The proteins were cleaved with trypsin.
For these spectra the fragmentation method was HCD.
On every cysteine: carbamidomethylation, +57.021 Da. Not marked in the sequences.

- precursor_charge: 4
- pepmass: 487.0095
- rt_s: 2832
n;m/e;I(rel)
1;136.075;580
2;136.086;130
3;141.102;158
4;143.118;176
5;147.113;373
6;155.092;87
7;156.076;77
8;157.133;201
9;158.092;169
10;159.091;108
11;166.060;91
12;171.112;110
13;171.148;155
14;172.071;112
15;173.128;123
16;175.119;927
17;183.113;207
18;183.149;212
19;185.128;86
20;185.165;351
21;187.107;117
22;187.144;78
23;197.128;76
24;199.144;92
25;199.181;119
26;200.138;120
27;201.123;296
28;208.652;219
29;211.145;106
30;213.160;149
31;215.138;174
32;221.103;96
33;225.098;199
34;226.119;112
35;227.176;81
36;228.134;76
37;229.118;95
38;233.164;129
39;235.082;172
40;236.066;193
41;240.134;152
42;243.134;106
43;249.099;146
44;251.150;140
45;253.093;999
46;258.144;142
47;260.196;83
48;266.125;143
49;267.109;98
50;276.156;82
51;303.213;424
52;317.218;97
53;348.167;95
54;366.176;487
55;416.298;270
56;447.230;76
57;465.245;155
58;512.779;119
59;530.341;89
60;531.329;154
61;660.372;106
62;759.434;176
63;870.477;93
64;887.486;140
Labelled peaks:
175.119 y1+
303.213 y2+
416.298 y3+
208.652 y3++
531.329 y4+
660.372 y5+
759.434 y6+
887.486 y7+
512.779 y8++
253.093 b2+
366.176 b3+
465.245 b4+
158.092 y1-NH3+
200.138 y3-NH3++
235.082 b2-H2O+
348.167 b3-H2O+
447.230 b4-H2O+
225.098 a2+
171.148 int. VV-CO
185.165 int. LV-CO
199.144 int. VV
201.123 int. DL-CO
213.160 int. LV
215.138 int. LE-CO
228.134 int. QV
229.118 int. DL
243.134 int. LE
249.099 int. EH-H2O
251.150 int. HL
266.125 int. HQ
267.109 int. EH
Best candidate: DHLVVDLEHQVEDLKR - 0.99
Elemental formula: C84H137N25O28
Calculated mass: 1944.0065 Da
Precursor mass error: +1.2 ppm
Backbone bonds with an ion: 11 of 15
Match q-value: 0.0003
Neutral mass: 1944.009 Da
Stretches of unproven order: D1-H2, V5-E8